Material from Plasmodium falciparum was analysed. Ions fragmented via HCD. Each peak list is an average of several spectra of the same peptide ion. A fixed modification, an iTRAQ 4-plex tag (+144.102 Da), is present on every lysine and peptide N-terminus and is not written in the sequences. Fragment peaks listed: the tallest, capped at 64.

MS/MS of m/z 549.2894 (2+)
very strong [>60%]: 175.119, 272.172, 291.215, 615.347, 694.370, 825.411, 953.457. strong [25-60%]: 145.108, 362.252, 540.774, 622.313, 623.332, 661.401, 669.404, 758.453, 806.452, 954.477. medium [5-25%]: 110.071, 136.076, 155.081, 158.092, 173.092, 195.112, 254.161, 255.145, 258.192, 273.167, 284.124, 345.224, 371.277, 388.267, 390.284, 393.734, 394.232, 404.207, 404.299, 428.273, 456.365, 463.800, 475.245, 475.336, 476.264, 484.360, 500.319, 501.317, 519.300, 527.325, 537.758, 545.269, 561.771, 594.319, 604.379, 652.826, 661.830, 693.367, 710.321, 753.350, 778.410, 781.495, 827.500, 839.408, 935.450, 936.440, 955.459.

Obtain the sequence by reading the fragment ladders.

The precursor ion at m/z 549.2894 carries charge 2+, so its neutral mass is 1096.564 Da.

y ladder, starting at 19.018 for water plus a proton, read from the C-terminus:
y1 175.119: +156.101 = R
y3 345.224: +170.105 = possibly A + V, or G + L/I
y4 476.264: +131.040 = M
y5 623.332: +147.068 = F
y6 694.370: +71.038 = A
y7 825.411: +131.041 = M
Subtract the last y ion from the whole peptide (MH+): 272.16 = Q with the terminal +144.10

b fragments, read from the N-terminus, starting with one proton (1.007):
b1 273.167: +272.160 = Q with the terminal +144.10
b2 404.207: +131.040 = M
b3 475.245: +71.038 = A
b4 622.313: +147.068 = F
b5 753.350: +131.037 = M
Step from the last b ion to MH+ less water: 326.21 = a gap, left open

Reading, N- to C-terminus: QMAFM<gap 170.105>R (unresolved stretches are given as masses).

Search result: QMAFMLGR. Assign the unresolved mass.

LG weighs 170.106, for the gap of 170.105.
Calculated mass 1096.564 Da; observed 1096.564 Da.

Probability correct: 0.99
Interpreted peaks: {"y7+": 825.411, "y1+": 175.119, "y6+": 694.370, "precursor-NH3++": 540.774, "whole tag": 145.108, "y5+": 623.332, "b4+": 622.313, "y1-NH3+": 158.092, "b3+": 475.245, "y4+": 476.264, "b5+": 753.350, "a4+": 594.319, "b1+": 273.167, "y3+": 345.224, "b2+": 404.207}